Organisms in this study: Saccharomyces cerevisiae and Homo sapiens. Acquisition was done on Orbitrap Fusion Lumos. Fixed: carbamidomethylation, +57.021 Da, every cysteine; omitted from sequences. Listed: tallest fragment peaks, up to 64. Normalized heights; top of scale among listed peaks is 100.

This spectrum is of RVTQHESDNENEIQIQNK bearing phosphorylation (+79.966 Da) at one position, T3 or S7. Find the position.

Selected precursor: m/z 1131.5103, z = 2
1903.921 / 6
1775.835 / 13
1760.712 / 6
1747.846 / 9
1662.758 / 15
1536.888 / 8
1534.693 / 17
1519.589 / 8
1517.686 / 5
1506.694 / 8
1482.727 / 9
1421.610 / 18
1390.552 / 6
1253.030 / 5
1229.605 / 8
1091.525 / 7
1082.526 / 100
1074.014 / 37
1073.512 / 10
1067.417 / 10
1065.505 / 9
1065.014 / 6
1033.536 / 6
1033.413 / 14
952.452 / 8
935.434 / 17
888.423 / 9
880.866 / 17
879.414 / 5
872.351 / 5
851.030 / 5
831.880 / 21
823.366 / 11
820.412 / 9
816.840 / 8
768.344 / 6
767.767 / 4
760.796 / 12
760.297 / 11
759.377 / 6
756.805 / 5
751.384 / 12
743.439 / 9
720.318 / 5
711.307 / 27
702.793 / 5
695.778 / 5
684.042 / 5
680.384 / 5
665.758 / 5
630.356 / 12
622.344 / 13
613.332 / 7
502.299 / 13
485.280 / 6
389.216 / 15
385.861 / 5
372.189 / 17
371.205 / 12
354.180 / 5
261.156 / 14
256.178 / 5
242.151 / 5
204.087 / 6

S7 fits b5 at 622.344 and b6 at 751.384; the alternative, T3, fails to. The modified site is S7, giving RVTQHES[+79.9663]DNENEIQIQNK.

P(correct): 99%
Interpreted peaks:
IQ internal	242.151
b2	256.178
y2	261.156
y3-H2O	371.205
y3-NH3	372.189
y3	389.216
b4	485.280
y4	502.299
y5-NH3	613.332
b5	622.344
y5	630.356
b11++	695.778
b12-H3PO4++	711.307
y6	743.439
b6	751.384
b12++	760.297
b12++ M+1	760.796
b13++	816.840
b7-H3PO4	820.412
b14-H3PO4++	831.880
b14-NH3++	872.351
b14++	880.866
b15-H3PO4++	888.423
b8-H3PO4	935.434
b16-H3PO4++	952.452
b8	1033.413
precursor-H3PO4++	1082.526
y10	1229.605
b11	1390.552
b12-H3PO4	1421.610
b12	1519.589
b13-H3PO4	1534.693
b14-H3PO4	1662.758
b14	1760.712
b15-H3PO4	1775.835
b16-H3PO4	1903.921